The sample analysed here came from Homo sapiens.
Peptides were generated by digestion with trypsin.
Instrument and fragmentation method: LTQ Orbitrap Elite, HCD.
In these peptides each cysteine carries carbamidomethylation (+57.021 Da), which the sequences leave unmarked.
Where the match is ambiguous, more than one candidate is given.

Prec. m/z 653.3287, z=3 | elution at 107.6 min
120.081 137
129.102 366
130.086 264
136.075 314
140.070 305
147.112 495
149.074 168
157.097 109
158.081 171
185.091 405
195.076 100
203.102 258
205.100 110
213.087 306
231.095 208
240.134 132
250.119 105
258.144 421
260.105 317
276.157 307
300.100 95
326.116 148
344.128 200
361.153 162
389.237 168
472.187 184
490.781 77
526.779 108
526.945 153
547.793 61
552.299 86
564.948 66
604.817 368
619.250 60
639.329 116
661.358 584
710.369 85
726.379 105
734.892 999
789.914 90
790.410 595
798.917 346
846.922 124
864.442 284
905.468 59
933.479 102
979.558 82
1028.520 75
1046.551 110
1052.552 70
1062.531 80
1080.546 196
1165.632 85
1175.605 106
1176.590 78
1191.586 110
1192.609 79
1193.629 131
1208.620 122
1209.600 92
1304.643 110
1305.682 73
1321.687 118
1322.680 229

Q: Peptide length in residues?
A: The peptide has 16 residues.

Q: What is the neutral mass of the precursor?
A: 1956.964 Da; that is (m/z − 1.00728) times 3.

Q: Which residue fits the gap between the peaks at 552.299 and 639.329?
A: With a residue mass of 87.032, serine (S) matches the gap of 87.030.

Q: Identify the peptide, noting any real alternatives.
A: ETMQFLNDRLASYLEK (99%)

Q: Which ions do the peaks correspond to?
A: y12²⁺ = 734.892; y13-NH3²⁺ = 790.410; y11²⁺ = 661.358; y1 = 147.112; y2-H2O = 258.144; y10²⁺ = 604.817; y1-H2O = 129.102; y13²⁺ = 798.917; int. MQ = 260.105; Imm-Y = 136.075; y2 = 276.157; b2-H2O = 213.087; y14²⁺ = 864.442; y1-NH3 = 130.086; a2 = 203.102; b2 = 231.095; b3-H2O = 344.128; b4-H2O = 472.187; y3 = 389.237; int. TMQ = 361.153; Imm-F = 120.081; y10 = 1208.620; y11 = 1321.687; y5 = 639.329; y10-NH3 = 1191.586; y12-NH3²⁺ = 726.379; y13-H2O²⁺ = 789.914; y4 = 552.299; y6 = 710.369; y8 = 979.558; y9²⁺ = 547.793; b5-H2O = 619.250

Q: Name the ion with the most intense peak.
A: The signal at m/z 734.892 is annotated y12²⁺: the last 12 residues (FLNDRLASYLEK), charge 2+.

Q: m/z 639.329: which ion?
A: The ion at m/z 639.329 is y5, corresponding to the last 5 residues (SYLEK), charge 1+.

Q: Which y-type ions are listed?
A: y1, y2, y3, y4, y5, y6, y8, y9, y10, y11, y12, y13 and y14.